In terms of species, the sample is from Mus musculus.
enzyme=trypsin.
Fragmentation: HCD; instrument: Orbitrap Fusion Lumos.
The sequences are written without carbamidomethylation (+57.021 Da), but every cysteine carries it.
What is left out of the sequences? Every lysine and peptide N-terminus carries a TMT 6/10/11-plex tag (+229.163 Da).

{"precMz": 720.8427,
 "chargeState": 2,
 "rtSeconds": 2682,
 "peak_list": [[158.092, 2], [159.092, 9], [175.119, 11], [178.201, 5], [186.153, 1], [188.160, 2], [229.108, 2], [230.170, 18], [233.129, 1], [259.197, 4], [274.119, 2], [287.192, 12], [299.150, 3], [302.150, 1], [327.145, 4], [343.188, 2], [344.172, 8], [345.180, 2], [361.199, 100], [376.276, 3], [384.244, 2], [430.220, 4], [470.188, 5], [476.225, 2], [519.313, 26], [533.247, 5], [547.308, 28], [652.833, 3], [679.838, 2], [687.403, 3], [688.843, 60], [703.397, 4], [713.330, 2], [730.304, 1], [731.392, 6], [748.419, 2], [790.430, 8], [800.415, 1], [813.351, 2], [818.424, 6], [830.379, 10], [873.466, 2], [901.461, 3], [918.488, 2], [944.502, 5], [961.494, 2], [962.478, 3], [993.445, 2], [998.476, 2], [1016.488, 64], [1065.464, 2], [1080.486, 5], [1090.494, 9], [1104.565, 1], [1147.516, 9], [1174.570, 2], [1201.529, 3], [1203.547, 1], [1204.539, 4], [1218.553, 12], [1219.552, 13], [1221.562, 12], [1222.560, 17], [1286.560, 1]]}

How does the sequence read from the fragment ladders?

Neutral mass 1439.671 Da (precursor m/z 720.8427, 2+).

The y ladder begins at 19.018 (water plus a proton) and is read from the C-terminus:
y1 175.119: +156.101 = R
y2 361.199: +186.080 = W
y3 476.225: +115.026 = D
From the final y ion to the full peptide (MH+): 964.45 = a gap (residues unknown)

b ladder (N-terminus first), start = proton (1.007):
b1 287.192: +286.185 = G with the terminal +229.16
b2 384.244: +97.052 = P
b3 547.308: +163.064 = Y
b5 731.392: +184.084 = a gap (could be P + S, in either order)
b6 818.424: +87.032 = S
b8 1080.486: +262.062 = a gap (could be D + M(+15.99), or M + M, in either order)
From the last b ion up to MH+ less water: 342.18 = a gap (could be R + W, in either order)

The complement of y 476.225 lies 147.04 from b 818.424: M(+15.99)

Putting the steps together: GPY{184.084}SM(+15.99)DWR. This is not a full sequence.

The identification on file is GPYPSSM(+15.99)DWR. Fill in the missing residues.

Gap 184.084 -> PS (184.085)
Calculated mass 1439.671 Da; observed 1439.671 Da.

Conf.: 99%
Assignments: y(1)-NH3 = 158.092, W immonium = 159.092, y(1) = 175.119, intact tag = 230.170, a(1) = 259.197, b(1) = 287.192, y(2)-H2O = 343.188, y(2)-NH3 = 344.172, y(2) = 361.199, b(2) = 384.244, y(3) = 476.225, a(3) = 519.313, b(3) = 547.308, precursor-CH4SO++ = 688.843, a(5) = 703.397, b(5) = 731.392, a(6) = 790.430, b(6)-H2O = 800.415, b(6) = 818.424, y(7)-CH4SO = 830.379, b(7)-CH4SO = 901.461, y(8)-CH4SO = 993.445, b(8)-CH4SO = 1016.488, b(8) = 1080.486, y(9)-CH4SO = 1090.494